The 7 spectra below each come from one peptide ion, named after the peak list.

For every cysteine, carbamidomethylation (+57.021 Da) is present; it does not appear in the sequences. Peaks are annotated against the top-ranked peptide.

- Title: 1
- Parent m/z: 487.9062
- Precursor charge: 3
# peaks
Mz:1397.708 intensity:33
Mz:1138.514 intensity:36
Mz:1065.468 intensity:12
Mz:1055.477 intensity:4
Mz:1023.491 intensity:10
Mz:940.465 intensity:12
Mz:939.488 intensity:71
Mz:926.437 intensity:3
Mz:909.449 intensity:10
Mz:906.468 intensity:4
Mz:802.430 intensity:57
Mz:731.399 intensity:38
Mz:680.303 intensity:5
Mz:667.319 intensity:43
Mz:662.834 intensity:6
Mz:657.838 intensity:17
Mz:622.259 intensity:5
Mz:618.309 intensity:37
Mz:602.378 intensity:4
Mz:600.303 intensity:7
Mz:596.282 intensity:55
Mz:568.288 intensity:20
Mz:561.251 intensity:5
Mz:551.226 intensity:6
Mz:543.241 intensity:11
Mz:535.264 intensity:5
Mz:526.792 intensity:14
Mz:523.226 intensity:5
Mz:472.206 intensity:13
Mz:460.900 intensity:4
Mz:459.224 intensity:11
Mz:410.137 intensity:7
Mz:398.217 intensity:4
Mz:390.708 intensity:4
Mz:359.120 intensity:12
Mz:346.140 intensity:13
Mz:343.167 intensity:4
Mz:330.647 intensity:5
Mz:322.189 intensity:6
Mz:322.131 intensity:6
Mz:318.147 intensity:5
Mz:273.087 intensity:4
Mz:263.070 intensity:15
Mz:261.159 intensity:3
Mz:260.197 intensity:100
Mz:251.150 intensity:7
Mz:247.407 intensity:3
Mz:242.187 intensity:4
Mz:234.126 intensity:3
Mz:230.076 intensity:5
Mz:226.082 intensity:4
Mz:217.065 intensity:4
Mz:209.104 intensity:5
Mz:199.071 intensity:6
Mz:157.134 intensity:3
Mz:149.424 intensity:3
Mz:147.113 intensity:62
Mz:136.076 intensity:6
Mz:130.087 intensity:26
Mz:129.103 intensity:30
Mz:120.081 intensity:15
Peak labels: [(147.113, "y1 +K"), (260.197, "y2 +I"), (618.309, "y5 +END"), (731.399, "y6 +L"), (802.430, "y7 +A"), (939.488, "y8 +H"), (526.792, "y9++ +L"), (657.838, "y11++ +DF"), (263.070, "b2 +M[+15.9949]D"), (410.137, "b3 +F"), (523.226, "b4 +L"), (330.647, "b5++ +H"), (129.103, "y1-H2O"), (130.087, "y1-NH3"), (242.187, "y2-H2O"), (600.303, "y5-H2O"), (199.071, "b2-CH4SO"), (346.140, "b3-CH4SO"), (459.224, "b4-CH4SO"), (596.282, "b5-CH4SO"), (667.319, "b6-CH4SO"), (909.449, "b8-CH4SO"), (1023.491, "b9-CH4SO"), (1138.514, "b10-CH4SO"), (209.104, "internal HA"), (230.076, "internal ND"), (251.150, "internal LH"), (261.159, "internal FL"), (322.189, "internal LHA"), (359.120, "internal END"), (398.217, "internal FLH"), (472.206, "internal LEND"), (120.081, "imm. F")]
Sequence: M[+15.9949]DFLHALENDIK, 99%
Modified residues: oxidation on M1 | Molecular formula: C64H100N16O21S | Calculated monoisotopic mass: 1460.6970 Da | Precursor error: -0.1 ppm | Neutral mass: 1460.697 Da

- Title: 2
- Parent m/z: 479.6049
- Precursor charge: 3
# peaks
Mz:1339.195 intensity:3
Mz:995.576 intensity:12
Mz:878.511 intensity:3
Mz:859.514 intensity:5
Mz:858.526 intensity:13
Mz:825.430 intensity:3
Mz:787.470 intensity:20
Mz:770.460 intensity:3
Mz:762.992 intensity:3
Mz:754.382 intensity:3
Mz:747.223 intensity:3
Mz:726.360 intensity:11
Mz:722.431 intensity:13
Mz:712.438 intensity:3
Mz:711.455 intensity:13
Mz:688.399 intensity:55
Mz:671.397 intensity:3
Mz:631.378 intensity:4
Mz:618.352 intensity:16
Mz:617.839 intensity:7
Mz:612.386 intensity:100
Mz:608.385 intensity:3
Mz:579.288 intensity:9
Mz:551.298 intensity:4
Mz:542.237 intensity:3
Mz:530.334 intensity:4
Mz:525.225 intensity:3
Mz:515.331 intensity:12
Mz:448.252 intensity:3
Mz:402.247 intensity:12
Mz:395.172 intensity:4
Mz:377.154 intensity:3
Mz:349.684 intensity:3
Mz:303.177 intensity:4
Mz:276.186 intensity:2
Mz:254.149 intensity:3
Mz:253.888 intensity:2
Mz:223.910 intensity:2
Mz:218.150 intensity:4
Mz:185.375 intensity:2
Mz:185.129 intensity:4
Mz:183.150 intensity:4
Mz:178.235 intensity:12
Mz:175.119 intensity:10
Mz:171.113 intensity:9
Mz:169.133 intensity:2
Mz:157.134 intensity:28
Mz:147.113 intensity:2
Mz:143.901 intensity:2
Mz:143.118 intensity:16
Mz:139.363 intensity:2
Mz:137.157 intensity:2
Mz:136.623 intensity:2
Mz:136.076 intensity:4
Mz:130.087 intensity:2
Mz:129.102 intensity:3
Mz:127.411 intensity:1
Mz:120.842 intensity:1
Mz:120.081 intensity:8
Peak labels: [(175.119, "y1 +R"), (303.177, "y2 +Q"), (402.247, "y3 +V"), (515.331, "y4 +L"), (612.386, "y5 +P"), (711.455, "y6 +V"), (858.526, "y7 +F"), (995.576, "y8 +H"), (185.129, "b2 +AL"), (579.288, "b5 +EQH"), (726.360, "b6 +F"), (825.430, "b7 +V"), (617.839, "y10-H2O++"), (157.134, "a2"), (551.298, "a5"), (542.237, "internal EQHF"), (120.081, "imm. F")]
Sequence: ALEQHFVPLVQR, 99%
Modified residues: none | Molecular formula: C66H105N19O17 | Calculated monoisotopic mass: 1435.7936 Da | Precursor error: -0.5 ppm | Neutral mass: 1435.793 Da | Specificity: one end was not made by the enzyme

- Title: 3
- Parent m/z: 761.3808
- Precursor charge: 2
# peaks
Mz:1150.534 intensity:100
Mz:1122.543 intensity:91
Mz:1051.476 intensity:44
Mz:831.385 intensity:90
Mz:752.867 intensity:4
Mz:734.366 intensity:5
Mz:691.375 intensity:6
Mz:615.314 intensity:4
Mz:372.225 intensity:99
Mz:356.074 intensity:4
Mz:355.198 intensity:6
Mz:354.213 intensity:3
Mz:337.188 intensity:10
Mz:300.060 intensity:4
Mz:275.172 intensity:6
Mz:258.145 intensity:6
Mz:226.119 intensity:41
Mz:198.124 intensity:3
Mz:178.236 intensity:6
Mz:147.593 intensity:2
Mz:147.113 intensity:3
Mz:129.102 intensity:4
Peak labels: [(147.113, "y1 +K"), (275.172, "y2 +Q"), (372.225, "y3 +P"), (691.375, "y6 +YGV"), (615.314, "b5"), (831.385, "b7 +TN[+0.9840]"), (1051.476, "b9 +YG"), (1150.534, "b10 +V"), (129.102, "y1-H2O"), (258.145, "y2-NH3"), (355.198, "y3-NH3"), (354.213, "b3-NH3"), (1122.543, "a10"), (752.867, "parent-NH3++"), (198.124, "internal PQ-CO"), (226.119, "internal PQ")]
Sequence: LTRDETN[+0.9840]YGVPQK, 90%
Modified residues: deamidation on N7 | Molecular formula: C65H104N18O24 | Calculated monoisotopic mass: 1520.7471 Da | Precursor error: -0.0 ppm | Neutral mass: 1520.747 Da

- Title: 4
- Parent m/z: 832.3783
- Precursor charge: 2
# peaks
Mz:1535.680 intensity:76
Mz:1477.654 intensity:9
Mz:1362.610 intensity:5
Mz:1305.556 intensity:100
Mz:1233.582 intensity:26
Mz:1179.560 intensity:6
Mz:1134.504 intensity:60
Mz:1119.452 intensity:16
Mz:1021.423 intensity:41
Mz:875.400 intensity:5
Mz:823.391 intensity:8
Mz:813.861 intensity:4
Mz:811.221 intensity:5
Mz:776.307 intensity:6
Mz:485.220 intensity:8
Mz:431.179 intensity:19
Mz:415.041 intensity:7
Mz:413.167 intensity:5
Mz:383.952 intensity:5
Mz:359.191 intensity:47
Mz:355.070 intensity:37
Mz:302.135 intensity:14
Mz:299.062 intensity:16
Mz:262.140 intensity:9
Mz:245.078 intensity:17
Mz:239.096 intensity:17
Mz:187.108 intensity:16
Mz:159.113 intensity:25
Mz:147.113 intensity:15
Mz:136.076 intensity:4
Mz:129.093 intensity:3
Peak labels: [(147.113, "y1 +K"), (262.140, "y2 +D"), (359.191, "y3 +P"), (1021.423, "y9"), (1134.504, "y10 +L"), (1233.582, "y11 +V"), (1362.610, "y12 +E"), (1477.654, "y13 +D"), (187.108, "b2 +SV"), (302.135, "b3 +D"), (431.179, "b4 +E"), (1305.556, "b12"), (413.167, "b4-H2O"), (159.113, "a2"), (245.078, "internal DE"), (136.076, "imm. Y")]
Sequence: SVDEVLGYFGTDPDK, carrying a sodium ion in place of a proton (+21.982 Da) at an undetermined site, 90%
Neutral mass: 1662.742 Da

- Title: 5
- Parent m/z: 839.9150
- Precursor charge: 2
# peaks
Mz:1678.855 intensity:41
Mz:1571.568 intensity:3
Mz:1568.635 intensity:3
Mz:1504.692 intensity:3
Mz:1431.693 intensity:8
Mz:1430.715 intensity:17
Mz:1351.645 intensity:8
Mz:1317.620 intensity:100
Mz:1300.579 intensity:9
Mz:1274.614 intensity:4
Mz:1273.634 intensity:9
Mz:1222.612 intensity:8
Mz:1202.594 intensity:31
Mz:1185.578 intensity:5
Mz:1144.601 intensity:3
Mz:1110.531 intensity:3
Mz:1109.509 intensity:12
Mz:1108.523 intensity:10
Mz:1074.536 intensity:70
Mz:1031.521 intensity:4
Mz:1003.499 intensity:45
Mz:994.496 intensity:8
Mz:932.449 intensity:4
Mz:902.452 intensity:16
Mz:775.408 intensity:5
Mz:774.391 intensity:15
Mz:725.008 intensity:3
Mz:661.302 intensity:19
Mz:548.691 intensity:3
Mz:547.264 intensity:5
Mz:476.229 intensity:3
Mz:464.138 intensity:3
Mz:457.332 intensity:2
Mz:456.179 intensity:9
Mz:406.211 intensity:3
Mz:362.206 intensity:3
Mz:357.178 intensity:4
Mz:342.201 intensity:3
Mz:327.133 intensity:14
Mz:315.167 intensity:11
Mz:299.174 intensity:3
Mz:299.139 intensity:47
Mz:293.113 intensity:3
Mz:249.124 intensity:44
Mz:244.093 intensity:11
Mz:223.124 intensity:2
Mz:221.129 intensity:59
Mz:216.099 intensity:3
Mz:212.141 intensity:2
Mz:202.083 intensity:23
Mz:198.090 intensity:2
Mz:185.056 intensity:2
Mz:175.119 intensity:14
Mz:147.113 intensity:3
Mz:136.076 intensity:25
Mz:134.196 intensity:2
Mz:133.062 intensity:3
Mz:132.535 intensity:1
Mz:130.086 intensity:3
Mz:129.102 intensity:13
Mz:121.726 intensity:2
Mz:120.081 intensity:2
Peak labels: [(175.119, "y1 +R"), (476.229, "y3 +WD"), (547.264, "y4 +A"), (661.302, "y5 +N"), (774.391, "y6 +I"), (902.452, "y7 +Q"), (1003.499, "y8 +T"), (1074.536, "y9 +A"), (1202.594, "y10 +Q"), (1317.620, "y11 +N[+0.9840]"), (1430.715, "y12 +I"), (249.124, "b2 +TF"), (362.206, "b3 +I"), (221.129, "a2"), (216.099, "internal N[+0.9840]Q-CO"), (244.093, "internal N[+0.9840]Q"), (299.174, "internal INA"), (357.178, "internal IN[+0.9840]Q"), (120.081, "imm. F")]
Sequence: TFIN[+0.9840]QATQINAWDR, 98%
Modified residues: deamidation on N4 | Molecular formula: C74H111N21O24 | Calculated monoisotopic mass: 1677.8111 Da | Precursor error: +2.6 ppm | Neutral mass: 1677.815 Da

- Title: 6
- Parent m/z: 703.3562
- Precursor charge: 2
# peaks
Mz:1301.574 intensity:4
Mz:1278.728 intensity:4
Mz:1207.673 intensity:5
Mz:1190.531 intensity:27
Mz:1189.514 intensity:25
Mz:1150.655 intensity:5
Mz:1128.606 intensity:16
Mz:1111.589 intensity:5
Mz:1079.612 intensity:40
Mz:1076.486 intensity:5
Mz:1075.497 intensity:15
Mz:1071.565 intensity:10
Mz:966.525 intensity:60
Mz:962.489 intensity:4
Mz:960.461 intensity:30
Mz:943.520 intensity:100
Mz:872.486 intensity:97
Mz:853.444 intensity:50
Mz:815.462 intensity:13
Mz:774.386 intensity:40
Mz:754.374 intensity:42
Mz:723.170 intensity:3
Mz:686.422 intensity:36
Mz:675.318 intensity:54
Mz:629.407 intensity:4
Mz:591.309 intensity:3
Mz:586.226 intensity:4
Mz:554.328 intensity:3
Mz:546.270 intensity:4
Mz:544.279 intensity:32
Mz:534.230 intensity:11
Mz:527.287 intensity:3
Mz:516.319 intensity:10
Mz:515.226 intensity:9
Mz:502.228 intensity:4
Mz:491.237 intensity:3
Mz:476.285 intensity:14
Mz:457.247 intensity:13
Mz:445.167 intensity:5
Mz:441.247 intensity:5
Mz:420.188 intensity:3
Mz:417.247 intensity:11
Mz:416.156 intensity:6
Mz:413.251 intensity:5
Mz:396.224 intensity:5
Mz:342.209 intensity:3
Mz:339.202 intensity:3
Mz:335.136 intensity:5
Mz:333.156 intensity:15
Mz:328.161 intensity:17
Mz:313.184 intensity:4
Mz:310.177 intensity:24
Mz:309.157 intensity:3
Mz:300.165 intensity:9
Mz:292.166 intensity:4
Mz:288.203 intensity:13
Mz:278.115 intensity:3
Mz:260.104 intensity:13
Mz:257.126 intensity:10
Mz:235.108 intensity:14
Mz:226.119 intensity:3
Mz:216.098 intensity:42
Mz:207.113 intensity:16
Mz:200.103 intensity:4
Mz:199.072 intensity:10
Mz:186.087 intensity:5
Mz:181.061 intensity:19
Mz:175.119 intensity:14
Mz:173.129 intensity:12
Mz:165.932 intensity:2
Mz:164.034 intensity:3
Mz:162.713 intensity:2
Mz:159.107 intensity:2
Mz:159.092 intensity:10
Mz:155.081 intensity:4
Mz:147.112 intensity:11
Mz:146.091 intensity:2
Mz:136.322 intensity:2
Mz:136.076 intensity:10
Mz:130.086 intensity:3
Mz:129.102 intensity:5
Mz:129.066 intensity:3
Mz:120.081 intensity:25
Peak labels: [(175.119, "y1 +R"), (288.203, "y2 +L"), (417.247, "y3 +E"), (516.319, "y4 +V"), (629.407, "y5 +L"), (686.422, "y6 +G"), (815.462, "y7 +E"), (872.486, "y8 +G"), (943.520, "y9 +A"), (1128.606, "y11 +GQ"), (278.115, "b2 +[+43.0058]-SF"), (335.136, "b3 +G"), (534.230, "b5 +QA"), (527.287, "y10-H2O++"), (1111.589, "y11-NH3"), (260.104, "b2-H2O"), (257.126, "internal GQA"), (333.156, "internal FGQ"), (120.081, "imm. F")]
Sequence: [+43.0058]-SFGQAGEGLVELR, 85%; alternatively something else, 15%
Modified residues: carbamylation on the N-terminus | Molecular formula: C60H96N18O21 | Calculated monoisotopic mass: 1404.6997 Da | Precursor error: -1.3 ppm | Neutral mass: 1404.698 Da

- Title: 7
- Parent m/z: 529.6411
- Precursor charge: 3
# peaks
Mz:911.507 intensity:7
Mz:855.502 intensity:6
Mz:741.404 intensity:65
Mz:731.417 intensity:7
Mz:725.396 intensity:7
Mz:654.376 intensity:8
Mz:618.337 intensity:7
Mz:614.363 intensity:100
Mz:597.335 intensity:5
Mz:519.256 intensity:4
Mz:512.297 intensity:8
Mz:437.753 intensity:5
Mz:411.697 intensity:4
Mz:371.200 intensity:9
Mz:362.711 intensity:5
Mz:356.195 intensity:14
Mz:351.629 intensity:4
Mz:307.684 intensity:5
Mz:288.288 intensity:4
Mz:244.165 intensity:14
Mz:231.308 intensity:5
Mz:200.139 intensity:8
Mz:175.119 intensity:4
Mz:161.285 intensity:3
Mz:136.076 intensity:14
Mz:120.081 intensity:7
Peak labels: [(175.119, "y1 +R"), (614.363, "y5"), (307.684, "y5++"), (855.502, "y7 +LQ"), (356.195, "b3 +NLQ"), (519.256, "b4 +Y"), (731.417, "b6 +VL"), (597.335, "y5-NH3"), (725.396, "y6-NH3"), (362.711, "y6-H2O++"), (200.139, "a2"), (136.076, "imm. Y")]
Sequence: NLQYVLLQPLQTR as its M+1 isotope, 85%; alternatively something else, 15%
Modified residues: none | Molecular formula: C72H120N20O20 | Calculated monoisotopic mass: 1584.8988 Da | Neutral mass: 1585.901 Da (M+1 peak)

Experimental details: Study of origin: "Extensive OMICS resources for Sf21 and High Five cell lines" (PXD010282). The study's record names Spodoptera frugiperda and Trichoplusia ni. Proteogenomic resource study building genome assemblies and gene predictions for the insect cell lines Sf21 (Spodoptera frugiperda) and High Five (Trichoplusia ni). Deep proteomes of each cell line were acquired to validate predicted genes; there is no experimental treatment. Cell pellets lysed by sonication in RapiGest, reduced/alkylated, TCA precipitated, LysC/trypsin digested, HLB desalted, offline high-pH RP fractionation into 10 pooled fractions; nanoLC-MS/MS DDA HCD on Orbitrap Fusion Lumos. For digestion, trypsin was used. Multiply charged fragments may be listed at their singly charged m/z, since the data were charge-deconvoluted.